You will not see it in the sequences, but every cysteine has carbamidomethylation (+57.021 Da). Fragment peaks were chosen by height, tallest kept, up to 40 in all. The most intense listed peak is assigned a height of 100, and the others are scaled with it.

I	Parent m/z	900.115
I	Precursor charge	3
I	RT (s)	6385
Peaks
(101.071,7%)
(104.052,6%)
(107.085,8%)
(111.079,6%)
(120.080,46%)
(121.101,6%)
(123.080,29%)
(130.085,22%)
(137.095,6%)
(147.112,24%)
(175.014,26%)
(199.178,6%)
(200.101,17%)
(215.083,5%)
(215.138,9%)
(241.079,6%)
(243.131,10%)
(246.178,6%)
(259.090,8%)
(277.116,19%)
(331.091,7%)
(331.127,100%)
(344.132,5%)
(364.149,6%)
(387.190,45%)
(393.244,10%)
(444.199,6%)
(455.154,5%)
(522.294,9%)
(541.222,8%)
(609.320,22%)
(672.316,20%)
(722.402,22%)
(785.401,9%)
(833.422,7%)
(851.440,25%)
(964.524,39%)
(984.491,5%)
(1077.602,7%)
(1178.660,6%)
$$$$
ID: LSQDDLLAQFEEMTLIELSEFVK - confident
Chemical formula: C121H192N26O41S | Calculated mass: 2697.3459 Da | Share of listed intensity explained: 60% | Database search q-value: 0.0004 | Source protein: Large ribosomal subunit protein bL12 (rplL, P41102) | Location: 4-26 | Measured neutral mass: 2697.323 Da | Residues whose order the peaks leave open: L1-D4, D5-L6, A8-Q9, F10-M13
Peak assignments: 101.071 (Imm-Q), 104.052 (Imm-M), 120.080 (Imm-F), 130.085 (y1-NH3+), 147.112 (y1+), 200.101 (internal-AQ), 215.138 (internal-TL), 241.079 (internal-EE-H2O), 243.131 (internal-IE), 246.178 (y2+), 259.090 (internal-EE), 277.116 (internal-FE), 364.149 (internal-SEF), 393.244 (y3+), 444.199 (b4+), 522.294 (y4+), 541.222 (b5-H2O+), 609.320 (y5+), 672.316 (b6+), 722.402 (y6+), 785.401 (b7+), 833.422 (y7-H2O+), 851.440 (y7+), 964.524 (y8+), 984.491 (b9+), 1077.602 (y9+), 1178.660 (y10+)

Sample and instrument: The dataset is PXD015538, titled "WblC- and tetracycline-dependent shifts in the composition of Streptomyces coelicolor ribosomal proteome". The analysed material came from Streptomyces coelicolor A3(2). The study tests whether the antibiotic-responsive transcription factor WblC (WhiB7) changes the protein composition of ribosomes during tetracycline stress in Streptomyces coelicolor. 70S ribosome fractions from untreated wild type, tetracycline-treated wild type and tetracycline-treated ΔwblC cells were compared by label-free quantitative proteomics. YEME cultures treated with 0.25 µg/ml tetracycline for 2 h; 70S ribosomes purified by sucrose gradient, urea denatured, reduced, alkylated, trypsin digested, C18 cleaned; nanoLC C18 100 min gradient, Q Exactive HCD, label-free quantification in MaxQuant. Protease for the digest: trypsin. The mass spectrometer used was Q Exactive, with HCD as the fragmentation method.